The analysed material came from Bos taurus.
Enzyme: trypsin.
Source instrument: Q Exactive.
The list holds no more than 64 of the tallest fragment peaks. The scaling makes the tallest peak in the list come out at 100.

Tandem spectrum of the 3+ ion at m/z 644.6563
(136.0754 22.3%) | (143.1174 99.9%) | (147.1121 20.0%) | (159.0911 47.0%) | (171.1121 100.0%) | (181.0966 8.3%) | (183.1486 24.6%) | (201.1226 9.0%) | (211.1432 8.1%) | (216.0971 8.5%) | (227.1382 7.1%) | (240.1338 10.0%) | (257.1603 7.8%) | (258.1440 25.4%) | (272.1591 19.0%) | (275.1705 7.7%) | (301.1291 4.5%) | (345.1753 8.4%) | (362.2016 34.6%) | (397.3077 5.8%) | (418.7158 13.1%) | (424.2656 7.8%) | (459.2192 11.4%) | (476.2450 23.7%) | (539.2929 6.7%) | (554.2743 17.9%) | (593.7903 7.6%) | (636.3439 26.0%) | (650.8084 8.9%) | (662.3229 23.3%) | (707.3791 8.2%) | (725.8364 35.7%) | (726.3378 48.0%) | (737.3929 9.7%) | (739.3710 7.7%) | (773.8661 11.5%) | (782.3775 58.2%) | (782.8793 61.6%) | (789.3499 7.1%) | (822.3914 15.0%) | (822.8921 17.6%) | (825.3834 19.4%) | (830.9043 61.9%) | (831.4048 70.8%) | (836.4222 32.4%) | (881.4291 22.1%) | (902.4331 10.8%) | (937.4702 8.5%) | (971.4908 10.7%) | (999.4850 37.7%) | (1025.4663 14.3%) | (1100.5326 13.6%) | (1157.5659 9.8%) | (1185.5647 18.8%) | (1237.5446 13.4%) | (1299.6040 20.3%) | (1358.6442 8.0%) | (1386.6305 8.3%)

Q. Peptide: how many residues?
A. Number of residues: 17.

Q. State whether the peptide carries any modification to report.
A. Negative.

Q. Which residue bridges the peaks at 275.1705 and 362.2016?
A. A residue mass of 87.0320, that of serine (S), matches the observed gap of 87.0311.

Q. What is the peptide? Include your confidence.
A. AVTPLGRPDAEYWNSQK - firm

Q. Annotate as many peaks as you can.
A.
- 136.0754: Imm-Y
- 143.1174: a2
- 147.1121: y1
- 159.0911: Imm-W
- 171.1121: b2
- 183.1486: int PL-CO
- 201.1226: int VT
- 211.1432: int PL
- 216.0971: int SQ
- 257.1603: y2-H2O
- 258.1440: y2-NH3
- 272.1591: b3
- 275.1705: y2
- 301.1291: int WN
- 345.1753: y3-NH3
- 362.2016: y3
- 424.2656: int PLGR
- 459.2192: y4-NH3
- 476.2450: y4
- 554.2743: y14+++
- 636.3439: int PLGRPD
- 662.3229: y5
- 725.8364: y12++
- 726.3378: y12++ isotope
- 773.8661: y13-NH3++
- 782.3775: y13++
- 782.8793: y13++ isotope
- 822.3914: y14-NH3++
- 822.8921: y14-NH3++ isotope
- 825.3834: y6
- 830.9043: y14++
- 831.4048: y14++ isotope
- 881.4291: y15++
- 1025.4663: y8
- 1237.5446: y10